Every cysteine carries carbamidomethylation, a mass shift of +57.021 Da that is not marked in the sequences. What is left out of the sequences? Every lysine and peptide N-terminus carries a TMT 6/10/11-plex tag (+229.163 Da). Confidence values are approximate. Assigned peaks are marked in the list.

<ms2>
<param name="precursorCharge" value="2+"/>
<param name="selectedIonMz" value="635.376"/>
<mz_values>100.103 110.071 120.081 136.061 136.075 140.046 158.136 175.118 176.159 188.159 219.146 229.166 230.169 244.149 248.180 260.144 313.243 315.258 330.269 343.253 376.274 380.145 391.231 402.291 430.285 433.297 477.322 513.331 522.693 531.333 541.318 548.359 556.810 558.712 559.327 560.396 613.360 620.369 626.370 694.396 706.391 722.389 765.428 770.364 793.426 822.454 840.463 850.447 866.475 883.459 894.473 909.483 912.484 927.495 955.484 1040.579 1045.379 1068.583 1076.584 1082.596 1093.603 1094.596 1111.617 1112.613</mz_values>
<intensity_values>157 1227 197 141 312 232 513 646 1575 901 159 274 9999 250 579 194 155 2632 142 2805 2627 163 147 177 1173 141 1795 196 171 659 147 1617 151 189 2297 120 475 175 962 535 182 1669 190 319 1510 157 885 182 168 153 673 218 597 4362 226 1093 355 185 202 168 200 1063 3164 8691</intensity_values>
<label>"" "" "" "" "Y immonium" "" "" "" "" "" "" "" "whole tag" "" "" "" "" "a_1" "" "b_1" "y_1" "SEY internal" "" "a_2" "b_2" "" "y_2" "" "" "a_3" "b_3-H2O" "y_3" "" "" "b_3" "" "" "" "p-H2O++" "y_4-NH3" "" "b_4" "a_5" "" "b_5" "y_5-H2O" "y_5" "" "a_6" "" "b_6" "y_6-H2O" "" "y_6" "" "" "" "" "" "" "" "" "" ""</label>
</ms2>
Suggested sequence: ISEYATK (prob. 99%)
Modifications: only the fixed ones
Intensity explained: 59%
Bond coverage: 6 of 6
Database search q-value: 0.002
Precursor neutral mass: 1268.737 Da

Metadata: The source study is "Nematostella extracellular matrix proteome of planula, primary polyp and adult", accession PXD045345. The sample derives from Nematostella vectensis. The protease here was trypsin. Measured on Q Exactive.